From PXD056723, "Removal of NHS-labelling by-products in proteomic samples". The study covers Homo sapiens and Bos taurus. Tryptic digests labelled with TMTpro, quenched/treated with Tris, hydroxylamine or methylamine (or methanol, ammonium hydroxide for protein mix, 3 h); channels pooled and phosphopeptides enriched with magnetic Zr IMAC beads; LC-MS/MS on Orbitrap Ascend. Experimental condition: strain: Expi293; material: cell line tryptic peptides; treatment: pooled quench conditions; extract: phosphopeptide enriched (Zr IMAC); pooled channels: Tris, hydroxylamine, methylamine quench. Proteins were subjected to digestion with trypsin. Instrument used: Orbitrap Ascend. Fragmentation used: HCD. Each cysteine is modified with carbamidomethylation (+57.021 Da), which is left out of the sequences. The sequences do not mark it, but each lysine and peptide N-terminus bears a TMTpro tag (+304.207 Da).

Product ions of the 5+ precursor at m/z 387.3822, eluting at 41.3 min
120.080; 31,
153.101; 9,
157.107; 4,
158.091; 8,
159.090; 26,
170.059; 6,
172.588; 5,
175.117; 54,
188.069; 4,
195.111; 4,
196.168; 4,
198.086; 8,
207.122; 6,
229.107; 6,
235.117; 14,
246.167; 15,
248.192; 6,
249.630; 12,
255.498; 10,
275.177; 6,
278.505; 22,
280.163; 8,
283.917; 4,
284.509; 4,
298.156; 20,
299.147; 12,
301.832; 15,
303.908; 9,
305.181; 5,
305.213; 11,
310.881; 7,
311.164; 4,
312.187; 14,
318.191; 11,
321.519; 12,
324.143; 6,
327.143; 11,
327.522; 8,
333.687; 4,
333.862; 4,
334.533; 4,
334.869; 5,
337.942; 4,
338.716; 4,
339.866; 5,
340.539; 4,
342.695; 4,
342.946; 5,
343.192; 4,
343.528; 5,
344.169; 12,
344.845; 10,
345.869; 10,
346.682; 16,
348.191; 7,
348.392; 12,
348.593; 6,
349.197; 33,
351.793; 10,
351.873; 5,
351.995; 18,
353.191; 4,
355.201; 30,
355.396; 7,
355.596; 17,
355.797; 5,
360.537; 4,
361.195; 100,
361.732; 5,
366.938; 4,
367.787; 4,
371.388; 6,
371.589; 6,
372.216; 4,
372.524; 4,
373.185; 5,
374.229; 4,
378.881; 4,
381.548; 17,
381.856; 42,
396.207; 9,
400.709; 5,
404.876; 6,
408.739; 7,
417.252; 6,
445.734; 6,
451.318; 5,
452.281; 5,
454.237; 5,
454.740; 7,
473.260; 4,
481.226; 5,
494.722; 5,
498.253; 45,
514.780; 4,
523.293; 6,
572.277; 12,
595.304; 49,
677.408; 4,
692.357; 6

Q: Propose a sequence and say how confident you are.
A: FRRS(ph)ET(ph)PPHWR
P(correct): 99%

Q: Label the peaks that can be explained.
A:
mz,ion
120.08,immonium F
157.11,y1-H2O
158.09,y1-NH3
159.09,immonium W
172.59,y2-NH3++
175.12,y1
249.63,y3++
255.50,b3+++
298.16,y4++
305.21,tag ion
311.16,b4+++
344.17,y2-NH3
346.68,y5++
361.20,y2
367.79,precursor-H3PO4^5
374.23,b3-NH3++
417.25,b4-H3PO4++
452.28,b1
481.23,y3-NH3
498.25,y3
572.28,b6-H3PO4++
595.30,y4
692.36,y5

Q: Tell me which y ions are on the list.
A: y1, y2, y3, y4 and y5.

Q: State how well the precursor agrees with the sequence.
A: The computed m/z is 387.3849; the error is therefore -7.0 ppm.